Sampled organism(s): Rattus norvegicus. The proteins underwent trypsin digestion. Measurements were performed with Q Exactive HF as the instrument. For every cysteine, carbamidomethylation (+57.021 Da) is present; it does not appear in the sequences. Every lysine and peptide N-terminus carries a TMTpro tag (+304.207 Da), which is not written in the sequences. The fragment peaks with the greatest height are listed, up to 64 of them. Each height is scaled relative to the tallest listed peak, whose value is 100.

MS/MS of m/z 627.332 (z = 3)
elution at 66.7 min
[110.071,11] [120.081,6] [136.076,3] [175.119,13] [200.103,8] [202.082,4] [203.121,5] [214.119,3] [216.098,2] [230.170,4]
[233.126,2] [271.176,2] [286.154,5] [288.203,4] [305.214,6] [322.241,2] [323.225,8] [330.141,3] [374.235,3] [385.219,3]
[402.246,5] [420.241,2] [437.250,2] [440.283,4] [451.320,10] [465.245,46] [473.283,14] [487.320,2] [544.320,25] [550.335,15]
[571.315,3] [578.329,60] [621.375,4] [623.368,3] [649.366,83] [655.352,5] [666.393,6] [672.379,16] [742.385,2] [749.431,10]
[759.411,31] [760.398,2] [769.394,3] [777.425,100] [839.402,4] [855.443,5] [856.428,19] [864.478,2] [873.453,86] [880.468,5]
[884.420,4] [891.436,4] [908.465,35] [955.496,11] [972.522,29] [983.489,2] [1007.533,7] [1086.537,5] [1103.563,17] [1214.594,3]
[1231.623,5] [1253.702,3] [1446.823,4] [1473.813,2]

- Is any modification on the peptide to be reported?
  Negative.

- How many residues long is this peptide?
  14 residues long.

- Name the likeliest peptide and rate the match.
  CIAQMVNSQAANIR [0.99]

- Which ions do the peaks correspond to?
  777.425: b4; 873.453: y8; 649.366: b3; 578.329: b2; 465.245: b1; 908.465: b5; 759.411: y7; 972.522: y9; 544.320: y5; 856.428: y8-NH3; 1103.563: y10; 672.379: y6; 550.335: a2; 473.283: y4; 175.119: y1; 955.496: y9-NH3; 749.431: a4; 200.103: AQ internal; 1007.533: b6; 305.214: intact tag; 1086.537: y10-NH3; 402.246: y3; 1231.623: y11; 655.352: y6-NH3; 855.443: y8-H2O; 880.468: a5; 288.203: y2; 621.375: a3; 202.082: NS internal; 891.436: b5-NH3; 385.219: y3-NH3; 1214.594: y11-NH3; 214.119: VN internal; 330.141: NSQ internal; 437.250: a1; 216.098: SQ internal; 760.398: b4-NH3; 271.176: y2-NH3; 742.385: y7-NH3

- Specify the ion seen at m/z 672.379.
  The identity of the m/z 672.379 peak is y6: the last 6 residues (QAANIR), charge 1+.

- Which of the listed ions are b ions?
  b1, b2, b3, b4, b5 and b6.